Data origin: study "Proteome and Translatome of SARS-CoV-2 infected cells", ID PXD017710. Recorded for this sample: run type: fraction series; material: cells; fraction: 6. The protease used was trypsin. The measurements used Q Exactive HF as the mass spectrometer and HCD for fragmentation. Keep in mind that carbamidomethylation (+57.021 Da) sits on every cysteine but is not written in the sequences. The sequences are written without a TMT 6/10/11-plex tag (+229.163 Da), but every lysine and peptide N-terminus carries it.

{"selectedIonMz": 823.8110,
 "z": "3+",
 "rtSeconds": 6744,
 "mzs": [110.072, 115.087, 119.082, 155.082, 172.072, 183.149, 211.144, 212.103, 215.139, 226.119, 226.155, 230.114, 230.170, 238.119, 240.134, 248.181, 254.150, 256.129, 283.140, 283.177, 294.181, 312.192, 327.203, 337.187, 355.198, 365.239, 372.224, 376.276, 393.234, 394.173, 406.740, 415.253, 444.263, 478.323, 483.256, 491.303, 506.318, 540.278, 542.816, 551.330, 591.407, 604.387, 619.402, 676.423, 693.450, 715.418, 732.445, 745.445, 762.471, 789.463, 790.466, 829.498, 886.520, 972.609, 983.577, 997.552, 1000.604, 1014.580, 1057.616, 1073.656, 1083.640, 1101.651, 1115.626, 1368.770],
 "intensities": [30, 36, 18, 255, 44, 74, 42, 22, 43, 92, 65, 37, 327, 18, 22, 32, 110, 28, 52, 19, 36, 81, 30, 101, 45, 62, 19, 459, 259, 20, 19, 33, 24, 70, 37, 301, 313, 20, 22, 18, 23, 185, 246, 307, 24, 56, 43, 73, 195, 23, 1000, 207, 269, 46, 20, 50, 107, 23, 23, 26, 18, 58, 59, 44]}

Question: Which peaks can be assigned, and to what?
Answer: 376.28 (y1); 491.30 (y2); 604.39 (y3); 732.45 (y4); 829.50 (y5); 415.25 (y5^2+); 886.52 (y6); 1014.58 (y7); 1115.63 (y8); 1368.77 (y11); 393.23 (b1); 506.32 (b2); 619.40 (b3); 676.42 (b4); 790.47 (b5); 1000.60 (b7); 1101.65 (b8); 294.18 (y3-NH3^2+); 715.42 (y4-NH3); 406.74 (y5-NH3^2+); 997.55 (y7-NH3); 983.58 (b7-NH3); 1083.64 (b8-H2O); 365.24 (a1); 478.32 (a2); 591.41 (a3); 762.47 (a5); 972.61 (a7); 1073.66 (a8); 155.08 (internal PG); 172.07 (internal GN); 183.15 (internal PL-CO); 211.14 (internal PL); 212.10 (internal NP); 215.14 (internal LT); 226.12 (internal PQ); 230.11 (internal TQ); 238.12 (internal TPG-H2O); 254.15 (internal PGV); 256.13 (internal TPG); 283.14 (internal QGP); 312.19 (internal PLT); 355.20 (internal TPGV); 483.26 (internal PGVTQ); 540.28 (internal PGVTQG); 230.17 (tag ion)

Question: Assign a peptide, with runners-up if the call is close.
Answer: YILGNPLTPGVTQGPQIDK
Match confidence: 0.99

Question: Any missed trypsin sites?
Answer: No missed sites.

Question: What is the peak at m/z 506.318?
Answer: m/z 506.318 = b2; the first 2 residues (YI), charge 1+.